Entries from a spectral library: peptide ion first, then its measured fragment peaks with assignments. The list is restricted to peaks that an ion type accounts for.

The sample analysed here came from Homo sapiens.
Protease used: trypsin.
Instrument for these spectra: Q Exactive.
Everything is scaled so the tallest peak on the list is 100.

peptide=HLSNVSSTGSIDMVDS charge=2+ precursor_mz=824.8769
(104.053 : 64) [imm M] (106.050 : 7) [y1] (110.072 : 18) [imm H] (187.108 : 7) [int. VS] (201.123 : 5) [int. LS]
(203.066 : 18) [y2-18] (203.121 : 13) [int. MV-28] (215.102 : 26) [int. VD] (219.080 : 18) [int. DM-28] (221.077 : 23) [y2]
(223.155 : 12) [a2] (229.118 : 12) [int. ID] (231.115 : 9) [int. MV] (247.074 : 34) [int. DM] (251.150 : 33) [b2]
(302.134 : 9) [y3-18] (316.150 : 14) [int. SID] (320.143 : 10) [y3] (338.182 : 5) [b3] (346.142 : 16) [int. DMV]
(360.158 : 5) [int. IDM] (373.171 : 16) [int. GSID] (404.700 : 6) [b8-18^2] (433.212 : 15) [b9-18^2] (452.225 : 9) [b4]
(476.727 : 15) [b10-18^2] (485.733 : 13) [b10^2] (523.298 : 14) [a5] (533.272 : 17) [b11-18^2] (551.294 : 51) [b5]
(590.783 : 12) [b12-18^2] (599.787 : 7) [b12^2] (620.315 : 13) [b6-18] (638.327 : 29) [b6] (707.346 : 12) [b7-18]
(725.356 : 16) [b7] (808.396 : 11) [b8-18] (865.418 : 5) [b9-18] (883.424 : 17) [b9] (952.447 : 37) [b10-18]
(970.458 : 29) [b10] (1055.548 : 5) [a11] (1065.535 : 14) [b11-18] (1083.537 : 12) [b11] (1180.558 : 7) [b12-18]
(1198.569 : 100) [b12] (1301.612 : 6) [a13] (1311.602 : 6) [b13-18] (1329.607 : 42) [b13]
Estimated confidence: high, 99%

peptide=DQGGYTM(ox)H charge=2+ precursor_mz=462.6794
(110.072 : 47) [imm H] (115.050 : 10) [int. GG] (136.076 : 30) [imm Y] (156.077 : 100) [y1] (216.098 : 8) [a2]
(226.082 : 21) [b2-18] (227.066 : 46) [b2-17] (239.114 : 29) [y2-64] (244.093 : 56) [b2] (249.090 : 4) [int. TM(ox)]
(278.114 : 6) [int. GGY] (284.088 : 4) [b3-17] (285.101 : 12) [y2-18] (301.115 : 8) [b3] (303.112 : 33) [y2]
(340.162 : 14) [y3-64] (379.160 : 6) [int. GGYT] (386.150 : 4) [y3-18] (396.162 : 5) [y7-18^2] (404.160 : 44) [y3]
(503.228 : 7) [y4-64] (560.247 : 9) [y5-64] (567.222 : 11) [y4] (617.267 : 57) [y6-64] (624.244 : 13) [y5]
(663.255 : 5) [y6-18] (681.265 : 55) [y6]
Estimated confidence: high, 99%

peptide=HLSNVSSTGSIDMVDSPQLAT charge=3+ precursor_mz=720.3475
(101.071 : 19) [imm Q] (104.053 : 35) [imm M] (110.072 : 25) [imm H] (120.066 : 50) [y1] (173.092 : 24) [y2-18]
(185.128 : 12) [int. LA] (191.103 : 35) [y2] (219.080 : 12) [int. DM-28] (223.155 : 13) [a2] (226.118 : 100) [int. PQ]
(229.118 : 9) [int. ID] (247.075 : 15) [int. DM] (251.150 : 30) [b2] (313.150 : 14) [int. SPQ] (316.151 : 10) [int. SID]
(319.666 : 10) [b6^2] (339.203 : 37) [int. PQL] (373.171 : 13) [int. GSID] (404.701 : 19) [b8-18^2] (410.241 : 25) [int. PQLA]
(426.235 : 10) [int. SPQL] (428.175 : 18) [int. DSPQ] (433.213 : 28) [b9-18^2] (452.225 : 18) [b4] (476.727 : 19) [b10-18^2]
(485.732 : 13) [b10^2] (511.285 : 12) [y5-18] (529.300 : 24) [y5] (533.271 : 14) [b11-18^2] (551.294 : 66) [b5]
(590.782 : 12) [b12-18^2] (599.787 : 9) [b12^2] (620.317 : 15) [b6-18] (638.326 : 33) [b6] (707.345 : 18) [b7-18]
(713.346 : 16) [y7-18] (725.358 : 26) [b7] (808.395 : 12) [b8-18] (826.405 : 14) [b8] (883.425 : 20) [b9]
(952.447 : 68) [b10-18] (970.456 : 37) [b10] (1083.540 : 11) [b11] (1198.569 : 50) [b12] (1329.606 : 17) [b13]
(1630.735 : 9) [b16]
Estimated confidence: high, 99%

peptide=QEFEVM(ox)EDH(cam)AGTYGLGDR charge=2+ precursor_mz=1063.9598
(101.072 : 6) [a1] (102.056 : 7) [imm E] (110.072 : 8) [imm H] (112.088 : 7) [imm R-17] (120.081 : 32) [imm F]
(158.093 : 6) [y1-17] (159.077 : 6) [int. GT] (175.119 : 70) [y1] (230.113 : 13) [a2] (240.099 : 15) [b2-18]
(241.083 : 7) [b2-17] (258.109 : 25) [b2] (277.118 : 24) [int. EF] (347.167 : 14) [y3] (387.166 : 7) [b3-18]
(388.150 : 16) [b3-17] (405.177 : 13) [b3] (516.209 : 13) [b4-18] (517.199 : 15) [b4-17] (517.277 : 16) [y5]
(534.221 : 13) [b4] (615.278 : 5) [b5-18] (680.339 : 11) [y6] (715.821 : 16) [y13-64^2] (747.818 : 7) [y13^2]
(765.354 : 8) [y14-64^2] (781.390 : 6) [y7] (797.348 : 11) [y14^2] (838.408 : 13) [y8] (903.407 : 17) [y16-64^2]
(909.453 : 12) [y9] (935.414 : 16) [y16^2] (1031.962 : 70) [prec-64^2] (1054.962 : 36) [prec-18^2] (1055.451 : 100) [prec-17^2]
(1103.529 : 15) [y10] (1218.547 : 14) [y11] (1347.603 : 12) [y12] (1430.636 : 24) [y13-64] (1494.621 : 6) [y13]
(1593.680 : 6) [y14]
Estimated confidence: fairly high, 90%